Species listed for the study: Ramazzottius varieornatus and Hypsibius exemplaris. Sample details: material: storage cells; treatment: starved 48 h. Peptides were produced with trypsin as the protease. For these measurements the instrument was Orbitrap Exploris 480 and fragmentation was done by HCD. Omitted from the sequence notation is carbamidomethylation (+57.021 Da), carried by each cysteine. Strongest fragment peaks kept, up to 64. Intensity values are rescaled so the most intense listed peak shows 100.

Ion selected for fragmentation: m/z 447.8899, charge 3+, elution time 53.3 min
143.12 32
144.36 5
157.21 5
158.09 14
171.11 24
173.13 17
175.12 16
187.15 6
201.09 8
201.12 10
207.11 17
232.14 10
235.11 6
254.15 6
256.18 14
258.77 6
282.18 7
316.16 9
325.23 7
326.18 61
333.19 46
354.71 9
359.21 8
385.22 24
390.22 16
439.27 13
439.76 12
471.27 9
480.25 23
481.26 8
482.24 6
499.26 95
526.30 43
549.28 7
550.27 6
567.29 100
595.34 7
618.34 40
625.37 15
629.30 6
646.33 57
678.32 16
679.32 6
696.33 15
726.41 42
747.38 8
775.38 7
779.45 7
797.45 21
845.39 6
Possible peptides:
1. RVENFESFTGR [99%]
Modifications: none; Mass error: +0.4 ppm; Species: Ramazzottius varieornatus; Measured neutral mass: 1340.648 Da
Annotated peaks:
567.29	y5
499.26	b4
646.33	b5
333.19	y3
618.34	a5
385.22	b3
480.25	y4
207.11	internal SF-CO
175.12	y1
678.32	y6-H2O
696.33	y6
158.09	y1-NH3
256.18	b2
232.14	y2
316.16	y3-NH3
471.27	a4
747.38	a6
775.38	b6
549.28	y5-H2O
482.24	b4-NH3
629.30	b5-NH3
235.11	internal SF